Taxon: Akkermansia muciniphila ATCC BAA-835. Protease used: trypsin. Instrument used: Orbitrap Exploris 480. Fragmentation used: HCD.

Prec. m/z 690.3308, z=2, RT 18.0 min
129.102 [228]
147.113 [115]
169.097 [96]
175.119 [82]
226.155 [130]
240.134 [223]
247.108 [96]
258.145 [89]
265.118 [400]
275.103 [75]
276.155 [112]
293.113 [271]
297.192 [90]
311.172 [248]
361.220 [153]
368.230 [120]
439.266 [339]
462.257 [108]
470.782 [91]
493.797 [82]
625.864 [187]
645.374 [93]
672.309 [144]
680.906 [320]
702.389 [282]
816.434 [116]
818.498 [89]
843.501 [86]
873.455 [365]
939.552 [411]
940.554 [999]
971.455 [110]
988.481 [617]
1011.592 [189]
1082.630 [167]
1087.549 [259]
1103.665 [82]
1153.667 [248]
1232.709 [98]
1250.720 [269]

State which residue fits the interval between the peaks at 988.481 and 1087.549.
The gap is 99.068, which matches valine (V), residue mass 99.068.

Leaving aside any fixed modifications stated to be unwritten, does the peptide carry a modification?
No, there is none to report.

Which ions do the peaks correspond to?
- 175.119: y1+ +R
- 361.220: y3+ +SV
- 645.374: y6+ +GNI
- 702.389: y7+ +G
- 816.434: y8+ +N
- 873.455: y9+ +G
- 988.481: y10+ +D
- 1087.549: y11+ +V
- 293.113: b2+ +EY
- 971.455: y10-NH3+
- 275.103: b2-H2O+
- 265.118: a2+

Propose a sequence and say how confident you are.
EYVDGNGGNISVR
Confidence: 0.99